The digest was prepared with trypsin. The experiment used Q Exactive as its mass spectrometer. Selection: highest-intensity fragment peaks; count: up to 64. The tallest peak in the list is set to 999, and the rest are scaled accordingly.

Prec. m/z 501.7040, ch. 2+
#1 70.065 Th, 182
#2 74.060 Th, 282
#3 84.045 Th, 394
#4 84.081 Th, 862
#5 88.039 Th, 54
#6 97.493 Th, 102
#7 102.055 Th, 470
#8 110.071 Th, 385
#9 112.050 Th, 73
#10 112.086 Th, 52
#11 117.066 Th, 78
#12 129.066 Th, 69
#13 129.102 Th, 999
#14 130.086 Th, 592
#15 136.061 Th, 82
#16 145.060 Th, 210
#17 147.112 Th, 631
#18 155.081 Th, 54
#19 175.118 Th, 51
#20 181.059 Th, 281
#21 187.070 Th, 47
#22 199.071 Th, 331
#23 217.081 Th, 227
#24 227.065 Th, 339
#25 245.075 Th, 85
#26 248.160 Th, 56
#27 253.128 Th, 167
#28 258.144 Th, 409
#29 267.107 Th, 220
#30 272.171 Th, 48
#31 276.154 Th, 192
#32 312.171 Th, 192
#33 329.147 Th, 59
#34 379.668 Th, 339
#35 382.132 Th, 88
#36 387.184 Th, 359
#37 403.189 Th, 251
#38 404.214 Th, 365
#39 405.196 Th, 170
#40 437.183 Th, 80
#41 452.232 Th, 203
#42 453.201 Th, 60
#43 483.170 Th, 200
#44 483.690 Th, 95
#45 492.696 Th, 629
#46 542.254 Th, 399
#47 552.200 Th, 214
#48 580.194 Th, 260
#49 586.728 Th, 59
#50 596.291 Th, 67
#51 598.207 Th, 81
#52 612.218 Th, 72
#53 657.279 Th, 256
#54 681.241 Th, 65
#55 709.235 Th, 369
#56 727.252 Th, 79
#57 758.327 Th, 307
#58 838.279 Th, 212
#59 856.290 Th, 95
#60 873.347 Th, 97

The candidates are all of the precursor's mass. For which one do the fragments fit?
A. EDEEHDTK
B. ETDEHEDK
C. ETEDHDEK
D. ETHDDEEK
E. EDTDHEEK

Selected: E, EDTDHEEK. Matched ions (b and y): 8 for A, 7 for B, 7 for C, 8 for D and 14 for E.

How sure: high
What each peak is: y1 (147.112); y2 (276.154); y3 (405.196); y4 (542.254); y5 (657.279); y5^2+ (329.147); y6 (758.327); y6^2+ (379.668); y7 (873.347); y7^2+ (437.183); b2 (245.075); b5 (598.207); b6 (727.252); b7 (856.290); y1-H2O (129.102); y1-NH3 (130.086); y2-H2O (258.144); y3-H2O (387.184); b2-H2O (227.065); b5-H2O (580.194); b6-H2O (709.235); b7-H2O (838.279); a1 (102.055); a2 (217.081); precursor-H2O^2+ (492.696); internal HE (267.107); internal DHE (382.132); Imm-T (74.060); Imm-E-H2O (84.045); Imm-K-NH3 (84.081); Imm-D (88.039); Imm-H (110.071)